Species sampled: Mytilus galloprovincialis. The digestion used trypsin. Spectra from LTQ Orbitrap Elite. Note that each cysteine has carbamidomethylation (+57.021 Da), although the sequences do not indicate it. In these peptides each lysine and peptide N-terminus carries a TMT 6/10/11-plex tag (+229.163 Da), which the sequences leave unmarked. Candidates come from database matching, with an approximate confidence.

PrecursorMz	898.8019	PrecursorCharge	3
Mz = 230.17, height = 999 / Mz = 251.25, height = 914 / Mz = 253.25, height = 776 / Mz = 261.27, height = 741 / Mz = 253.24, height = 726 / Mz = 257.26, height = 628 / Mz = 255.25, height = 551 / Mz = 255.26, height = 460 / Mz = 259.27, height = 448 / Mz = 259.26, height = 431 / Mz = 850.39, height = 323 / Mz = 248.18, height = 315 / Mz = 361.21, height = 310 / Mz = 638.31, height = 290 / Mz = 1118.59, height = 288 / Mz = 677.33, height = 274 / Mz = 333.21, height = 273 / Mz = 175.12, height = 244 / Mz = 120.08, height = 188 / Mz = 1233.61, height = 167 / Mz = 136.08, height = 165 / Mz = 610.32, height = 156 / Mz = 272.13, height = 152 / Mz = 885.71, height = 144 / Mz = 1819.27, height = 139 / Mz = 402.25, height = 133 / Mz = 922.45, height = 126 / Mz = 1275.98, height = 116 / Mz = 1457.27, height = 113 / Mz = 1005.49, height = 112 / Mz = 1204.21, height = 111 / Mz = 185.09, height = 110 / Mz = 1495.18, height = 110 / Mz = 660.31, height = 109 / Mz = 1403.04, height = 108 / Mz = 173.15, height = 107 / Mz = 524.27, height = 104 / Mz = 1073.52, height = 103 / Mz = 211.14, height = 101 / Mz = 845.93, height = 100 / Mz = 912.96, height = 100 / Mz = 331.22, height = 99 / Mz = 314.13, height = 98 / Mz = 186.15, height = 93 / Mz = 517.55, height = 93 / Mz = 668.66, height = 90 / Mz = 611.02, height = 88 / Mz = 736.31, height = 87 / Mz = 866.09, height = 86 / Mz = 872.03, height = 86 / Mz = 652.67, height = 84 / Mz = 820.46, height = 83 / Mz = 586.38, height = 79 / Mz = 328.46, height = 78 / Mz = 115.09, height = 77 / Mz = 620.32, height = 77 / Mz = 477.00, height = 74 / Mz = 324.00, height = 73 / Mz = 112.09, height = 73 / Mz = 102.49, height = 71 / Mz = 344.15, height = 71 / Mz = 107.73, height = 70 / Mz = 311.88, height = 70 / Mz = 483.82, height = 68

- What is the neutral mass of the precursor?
  A neutral mass of 2693.384 Da follows from (m/z − 1.00728) × 3.

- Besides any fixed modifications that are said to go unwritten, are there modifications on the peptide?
  No modifications to list.

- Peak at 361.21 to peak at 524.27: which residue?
  Between the peaks lies a gap of 163.06, matching tyrosine (Y), for which the residue mass is 163.06.

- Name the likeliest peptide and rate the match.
  MYNPDTIQLRDINTIGPSFNR
Conf.: firm

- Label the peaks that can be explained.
  175.12 y1
620.32 y5
677.33 y6
1005.49 y9
1118.59 y10
1233.61 y11
361.21 b1
524.27 b2
638.31 b3
850.39 b5
272.13 y2-NH3
660.31 y6-NH3
333.21 a1
610.32 a3
314.13 internal-PDT
112.09 imm. R-NH3
120.08 imm. F
136.08 imm. Y
230.17 intact tag

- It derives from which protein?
  Uncharacterized protein (MGAL_10B019303, A0A8B6C9C6), residues 105 to 125.